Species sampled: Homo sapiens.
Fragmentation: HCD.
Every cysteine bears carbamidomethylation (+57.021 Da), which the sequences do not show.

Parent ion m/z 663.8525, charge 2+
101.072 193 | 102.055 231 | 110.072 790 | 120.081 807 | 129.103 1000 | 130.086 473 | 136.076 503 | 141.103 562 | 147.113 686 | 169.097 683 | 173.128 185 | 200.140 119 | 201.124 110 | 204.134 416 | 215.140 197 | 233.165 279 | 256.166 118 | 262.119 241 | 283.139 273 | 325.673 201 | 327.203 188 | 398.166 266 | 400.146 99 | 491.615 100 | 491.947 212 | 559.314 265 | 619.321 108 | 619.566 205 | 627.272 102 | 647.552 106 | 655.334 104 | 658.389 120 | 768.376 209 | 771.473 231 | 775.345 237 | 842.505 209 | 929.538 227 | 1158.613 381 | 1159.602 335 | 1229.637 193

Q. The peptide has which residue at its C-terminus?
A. K = lysine.

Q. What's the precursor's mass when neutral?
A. 1325.690 Da = 2 × (m/z − 1.00728).

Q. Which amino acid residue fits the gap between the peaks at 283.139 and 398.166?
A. Here the gap is 115.027, a match for aspartate (D) with its residue mass of 115.027.

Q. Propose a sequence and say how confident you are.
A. {"PANDSALVNQLGK": 0.99}

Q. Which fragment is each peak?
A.
m/z 129.103: y1-H2O
m/z 147.113: y1
m/z 169.097: b2
m/z 141.103: a2
m/z 130.086: y1-NH3
m/z 204.134: y2
m/z 1158.613: y11
m/z 283.139: b3
m/z 398.166: b4
m/z 559.314: y5
m/z 771.473: y7
m/z 929.538: y9
m/z 842.505: y8
m/z 768.376: b8
m/z 101.072: imm(Q)
m/z 1229.637: y12
m/z 327.203: internal-LVN
m/z 658.389: y6
m/z 655.334: parent-NH3(2+)